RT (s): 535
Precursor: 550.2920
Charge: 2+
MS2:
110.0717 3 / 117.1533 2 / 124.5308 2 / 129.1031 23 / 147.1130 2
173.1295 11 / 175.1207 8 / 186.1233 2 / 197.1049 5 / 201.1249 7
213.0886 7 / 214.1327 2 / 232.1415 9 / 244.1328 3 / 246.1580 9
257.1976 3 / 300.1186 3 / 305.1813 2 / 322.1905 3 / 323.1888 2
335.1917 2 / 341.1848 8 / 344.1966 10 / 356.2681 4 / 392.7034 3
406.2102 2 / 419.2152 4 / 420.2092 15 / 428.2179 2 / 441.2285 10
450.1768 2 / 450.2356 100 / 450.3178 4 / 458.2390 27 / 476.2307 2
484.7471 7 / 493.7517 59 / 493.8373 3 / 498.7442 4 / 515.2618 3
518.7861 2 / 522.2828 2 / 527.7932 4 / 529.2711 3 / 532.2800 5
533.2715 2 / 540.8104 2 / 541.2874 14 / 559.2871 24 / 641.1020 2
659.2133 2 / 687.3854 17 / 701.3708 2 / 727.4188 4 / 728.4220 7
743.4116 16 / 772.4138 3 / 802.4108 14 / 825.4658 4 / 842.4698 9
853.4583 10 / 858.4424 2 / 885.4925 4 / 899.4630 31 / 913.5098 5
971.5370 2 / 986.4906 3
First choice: ISPDKTPEGR
Chance of being right: 99%
Modified residues: none
Chemical formula: C46H78N14O17
Calculated mass: 1098.5669 Da
Mass error: +2.3 ppm
Intensity explained: 66%
Backbone bonds with an ion: 8 of 9
Observed mass: 1098.569 Da
Cleavage: one end was not made by the enzyme
Order taken from the database: P7-E8
Peak labels: 173.1295 a2, 175.1207 y1, 201.1249 b2, 213.0886 int. PD, 214.1327 y2-H2O, 232.1415 y2, 244.1328 int. DK, 300.1186 int. SPD, 335.1917 y6-H2O 2+, 341.1848 int. PDK, 344.1966 y6 2+, 392.7034 y7-H2O 2+, 428.2179 int. SPDK, 441.2285 y8-H2O 2+, 450.2356 y8 2+, 458.2390 y4, 484.7471 y9-H2O 2+, 493.7517 y9 2+, 541.2874 p-H2O 2+, 559.2871 y5, 687.3854 y6, 802.4108 y7, 899.4630 y8, 986.4906 y9

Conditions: Species: Desulfofundulus sp. TPOSR. For digestion, trypsin was used. For these measurements the instrument was Orbitrap Exploris 480 and fragmentation was done by HCD.